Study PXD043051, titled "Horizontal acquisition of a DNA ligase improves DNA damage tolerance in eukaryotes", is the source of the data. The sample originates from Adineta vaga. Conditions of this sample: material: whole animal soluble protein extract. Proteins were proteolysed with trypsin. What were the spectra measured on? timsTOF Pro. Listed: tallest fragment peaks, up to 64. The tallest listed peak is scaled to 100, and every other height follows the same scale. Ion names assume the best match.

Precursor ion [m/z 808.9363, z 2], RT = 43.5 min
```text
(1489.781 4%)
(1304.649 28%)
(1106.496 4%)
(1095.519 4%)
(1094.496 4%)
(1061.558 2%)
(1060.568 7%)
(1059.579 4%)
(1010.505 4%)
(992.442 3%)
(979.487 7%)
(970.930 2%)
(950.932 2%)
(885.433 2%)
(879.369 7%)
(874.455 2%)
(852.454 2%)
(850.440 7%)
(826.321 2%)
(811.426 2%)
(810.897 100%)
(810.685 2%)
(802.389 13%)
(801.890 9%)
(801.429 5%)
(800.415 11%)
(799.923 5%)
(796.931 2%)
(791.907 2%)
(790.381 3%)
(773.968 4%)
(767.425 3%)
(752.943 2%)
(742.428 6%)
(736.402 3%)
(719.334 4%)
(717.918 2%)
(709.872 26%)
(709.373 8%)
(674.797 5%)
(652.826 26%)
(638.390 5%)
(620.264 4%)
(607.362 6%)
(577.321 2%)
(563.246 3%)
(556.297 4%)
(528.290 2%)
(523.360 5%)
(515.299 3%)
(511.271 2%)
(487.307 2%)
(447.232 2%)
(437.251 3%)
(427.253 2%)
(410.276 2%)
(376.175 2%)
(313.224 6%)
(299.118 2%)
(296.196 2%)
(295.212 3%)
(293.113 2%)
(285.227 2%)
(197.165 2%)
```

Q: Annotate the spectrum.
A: 437.251 = y3, 607.362 = y5, 736.402 = y6, 850.440 = y7, 979.487 = y8, 1094.496 = y9, 1304.649 = y11, 652.826 = y11²⁺, 709.373 = y12²⁺, 313.224 = b3, 410.276 = b4, 523.360 = b5, 638.390 = b6, 767.425 = b7, 1010.505 = b9, 295.212 = b3-H2O, 296.196 = b3-NH3, 285.227 = a3, 799.923 = parent-H2O²⁺, 800.415 = parent-NH3²⁺

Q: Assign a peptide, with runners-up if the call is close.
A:
1. KALPLDENEGIYVR	90%
2. KAIPLDENEGIYVR	10%
Mass alone cannot separate the I and L versions.

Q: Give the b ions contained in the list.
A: b3, b4, b5, b6, b7 and b9.

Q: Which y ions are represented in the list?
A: y3, y5, y6, y7, y8, y9, y11 and y12.

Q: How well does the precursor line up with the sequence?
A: Calculation gives m/z 808.9358, hence an error of +0.7 ppm.